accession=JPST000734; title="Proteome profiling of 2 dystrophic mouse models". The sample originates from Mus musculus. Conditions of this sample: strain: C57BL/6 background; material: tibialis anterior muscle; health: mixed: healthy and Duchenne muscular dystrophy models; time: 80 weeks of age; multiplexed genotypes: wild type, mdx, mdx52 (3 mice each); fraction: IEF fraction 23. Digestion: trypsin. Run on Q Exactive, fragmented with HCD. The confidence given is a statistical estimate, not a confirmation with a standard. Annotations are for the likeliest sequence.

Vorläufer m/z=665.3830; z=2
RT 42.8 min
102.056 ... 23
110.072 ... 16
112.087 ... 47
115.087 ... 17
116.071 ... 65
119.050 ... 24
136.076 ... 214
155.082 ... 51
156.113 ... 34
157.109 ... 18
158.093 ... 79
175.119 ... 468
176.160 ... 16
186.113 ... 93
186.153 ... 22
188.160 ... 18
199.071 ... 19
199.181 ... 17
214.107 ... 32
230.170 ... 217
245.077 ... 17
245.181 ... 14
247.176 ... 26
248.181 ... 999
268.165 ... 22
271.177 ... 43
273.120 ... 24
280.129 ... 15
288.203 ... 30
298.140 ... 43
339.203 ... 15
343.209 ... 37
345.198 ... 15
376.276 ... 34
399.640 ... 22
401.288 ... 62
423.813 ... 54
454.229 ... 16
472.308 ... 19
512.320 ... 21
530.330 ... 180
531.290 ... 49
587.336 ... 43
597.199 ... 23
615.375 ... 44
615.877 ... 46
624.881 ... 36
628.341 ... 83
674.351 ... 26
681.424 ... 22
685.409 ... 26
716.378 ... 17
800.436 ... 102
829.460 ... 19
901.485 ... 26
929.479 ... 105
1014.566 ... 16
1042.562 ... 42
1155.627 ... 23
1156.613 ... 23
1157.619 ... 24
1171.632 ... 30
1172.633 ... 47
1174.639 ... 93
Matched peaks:
y1: 175.119
y2: 288.203
y3: 401.288
y4: 530.330
b3: 685.409
b4: 800.436
b5: 929.479
b6: 1042.562
y1-H2O: 157.109
y1-NH3: 158.093
y2-NH3: 271.177
y4-H2O: 512.320
a5: 901.485
a6: 1014.566
immonium E: 102.056
immonium R-NH3: 112.087
tag ion: 230.170
Peptide matches:
#1 [+229.1629]-INK[+100.0160]DELIR 90%
Formula: C55[13C]4H101N14[15N]O19; Monoisotopic mass: 1328.7503 Da; Precursor mass error: +0.9 ppm; Intensity explained: 36%; Backbone bonds with an ion: 5 of 7; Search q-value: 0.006; Residues whose order the peaks leave open: I1-K3